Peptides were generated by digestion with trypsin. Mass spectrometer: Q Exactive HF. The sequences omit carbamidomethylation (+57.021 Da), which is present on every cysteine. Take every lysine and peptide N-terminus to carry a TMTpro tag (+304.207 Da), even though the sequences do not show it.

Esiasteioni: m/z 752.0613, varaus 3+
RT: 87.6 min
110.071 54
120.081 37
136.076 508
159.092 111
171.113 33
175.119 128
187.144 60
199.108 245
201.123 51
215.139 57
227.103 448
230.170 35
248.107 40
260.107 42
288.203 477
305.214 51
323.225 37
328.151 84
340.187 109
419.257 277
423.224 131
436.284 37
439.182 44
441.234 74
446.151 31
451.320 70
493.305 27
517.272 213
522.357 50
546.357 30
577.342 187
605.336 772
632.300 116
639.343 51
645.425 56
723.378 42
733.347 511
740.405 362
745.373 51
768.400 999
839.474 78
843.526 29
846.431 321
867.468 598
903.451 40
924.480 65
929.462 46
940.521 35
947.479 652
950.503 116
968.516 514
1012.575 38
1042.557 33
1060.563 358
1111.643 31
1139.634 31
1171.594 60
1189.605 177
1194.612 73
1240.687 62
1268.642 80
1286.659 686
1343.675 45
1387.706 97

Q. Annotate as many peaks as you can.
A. 175.119 y1 +R, 288.203 y2 +L, 517.272 y4 +ND, 632.300 y5 +D, 733.347 y6 +T, 846.431 y7 +I, 947.479 y8 +T, 1060.563 y9 +I, 1189.605 y10 +E, 1286.659 y11 +P, 1387.706 y12 +T, 419.257 b1 +N, 605.336 b2 +W, 768.400 b3 +Y, 867.468 b4 +V, 968.516 b5 +T, 1194.612 b7 +PE, 929.462 y8-H2O, 1042.557 y9-H2O, 1171.594 y10-H2O, 1268.642 y11-H2O, 950.503 b5-H2O, 577.342 a2, 740.405 a3, 839.474 a4, 940.521 a5, 171.113 TP-CO internal, 187.144 IT-CO internal, 199.108 TP internal, 201.123 VT internal, 215.139 IT internal, 227.103 PE internal, 328.151 TPE internal, 340.187 PEI internal, 441.234 TPEI internal, 446.151 TDND internal, 136.076 imm. Y, 159.092 imm. W, 305.214 cleaved tag

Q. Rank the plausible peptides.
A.
1) NWYVTPEITITDNDLR: 99%

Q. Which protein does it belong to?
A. Apical junction component 1 homolog (Ajm1, D3ZTF0), residues 526 to 541 (not unique: other genes encoding it, 1).

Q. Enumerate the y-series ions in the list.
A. y1, y2, y4, y5, y6, y7, y8, y9, y10, y11 and y12.